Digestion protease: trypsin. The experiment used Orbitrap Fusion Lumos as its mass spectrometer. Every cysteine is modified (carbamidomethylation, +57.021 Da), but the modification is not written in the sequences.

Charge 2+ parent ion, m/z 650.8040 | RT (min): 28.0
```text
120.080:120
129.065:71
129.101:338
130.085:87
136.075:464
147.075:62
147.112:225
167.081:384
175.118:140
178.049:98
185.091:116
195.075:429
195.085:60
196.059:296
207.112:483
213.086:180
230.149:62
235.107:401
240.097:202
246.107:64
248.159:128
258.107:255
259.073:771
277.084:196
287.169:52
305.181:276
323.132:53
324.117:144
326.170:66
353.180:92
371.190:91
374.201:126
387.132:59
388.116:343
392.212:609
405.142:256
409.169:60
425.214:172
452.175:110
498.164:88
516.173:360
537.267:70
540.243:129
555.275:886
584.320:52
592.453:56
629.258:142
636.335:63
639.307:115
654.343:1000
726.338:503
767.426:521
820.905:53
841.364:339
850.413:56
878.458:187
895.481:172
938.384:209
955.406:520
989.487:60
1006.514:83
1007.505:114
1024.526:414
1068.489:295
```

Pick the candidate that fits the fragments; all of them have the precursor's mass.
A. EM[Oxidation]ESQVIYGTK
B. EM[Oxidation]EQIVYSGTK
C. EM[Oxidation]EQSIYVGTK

The peptide is EM[Oxidation]EQIVYSGTK (B). Matched fragment ions of the b and y series: 6 for A, 10 for B and 7 for C.

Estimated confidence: very high
Peaks accounted for: y1 at 147.112, y2 at 248.159, y3 at 305.181, y4 at 392.212, y5 at 555.275, y6 at 654.343, y7 at 767.426, y8 at 895.481, y9 at 1024.526, b2 at 277.084, y1-H2O at 129.101, y1-NH3 at 130.085, y2-H2O at 230.149, y3-H2O at 287.169, y4-H2O at 374.201, y5-H2O at 537.267, y6-H2O at 636.335, y8-NH3 at 878.458, y9-H2O at 1006.514, y9-NH3 at 1007.505, b2-CH4SO at 213.086, b2-H2O at 259.073, b3-H2O at 388.116, b4-H2O at 516.173, b5-H2O at 629.258, int(EQ-H2O) at 240.097, int(SGT) at 246.107, int(EQ) at 258.107, int(EQI-H2O) at 353.180, int(EQI) at 371.190, int(M[Oxidation]EQ-H2O) at 387.132, int(M[Oxidation]EQ) at 405.142, int(YSGT) at 409.169, imm. Y at 136.075